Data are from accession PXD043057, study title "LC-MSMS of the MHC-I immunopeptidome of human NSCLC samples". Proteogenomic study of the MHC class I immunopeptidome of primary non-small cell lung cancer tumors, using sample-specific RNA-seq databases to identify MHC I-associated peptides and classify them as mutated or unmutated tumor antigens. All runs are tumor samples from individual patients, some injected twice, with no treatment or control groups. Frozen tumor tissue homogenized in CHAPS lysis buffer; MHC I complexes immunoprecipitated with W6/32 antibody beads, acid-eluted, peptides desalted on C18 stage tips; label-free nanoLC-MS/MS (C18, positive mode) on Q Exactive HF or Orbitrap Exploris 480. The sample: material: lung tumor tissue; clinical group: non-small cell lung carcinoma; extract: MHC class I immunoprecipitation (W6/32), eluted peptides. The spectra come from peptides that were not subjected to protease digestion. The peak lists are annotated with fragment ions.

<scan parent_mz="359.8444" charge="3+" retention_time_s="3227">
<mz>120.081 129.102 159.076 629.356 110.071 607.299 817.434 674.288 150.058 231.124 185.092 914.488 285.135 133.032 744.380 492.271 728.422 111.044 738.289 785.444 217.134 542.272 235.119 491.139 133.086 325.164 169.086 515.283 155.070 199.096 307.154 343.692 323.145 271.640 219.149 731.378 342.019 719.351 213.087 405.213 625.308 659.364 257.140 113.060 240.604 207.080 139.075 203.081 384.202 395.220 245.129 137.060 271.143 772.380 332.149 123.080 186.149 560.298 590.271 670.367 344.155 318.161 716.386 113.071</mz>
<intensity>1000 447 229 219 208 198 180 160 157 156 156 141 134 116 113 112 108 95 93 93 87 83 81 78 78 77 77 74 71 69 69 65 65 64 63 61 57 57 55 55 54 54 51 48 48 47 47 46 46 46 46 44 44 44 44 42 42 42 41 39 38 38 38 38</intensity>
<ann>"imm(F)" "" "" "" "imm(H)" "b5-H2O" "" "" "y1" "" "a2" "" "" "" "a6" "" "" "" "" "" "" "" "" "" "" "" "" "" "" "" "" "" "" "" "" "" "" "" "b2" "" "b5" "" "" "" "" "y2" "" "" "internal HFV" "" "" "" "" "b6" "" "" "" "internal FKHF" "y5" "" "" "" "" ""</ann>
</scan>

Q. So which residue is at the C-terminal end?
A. Methionine, M.

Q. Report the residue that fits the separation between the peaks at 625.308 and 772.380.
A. Delta = 147.072; match: phenylalanine (F) (residue mass 147.068).

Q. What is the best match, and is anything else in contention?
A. DPFKHFVGM (99%)

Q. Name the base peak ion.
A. The peak at m/z 120.081 comes from imm(F), that is, the immonium ion of phenylalanine.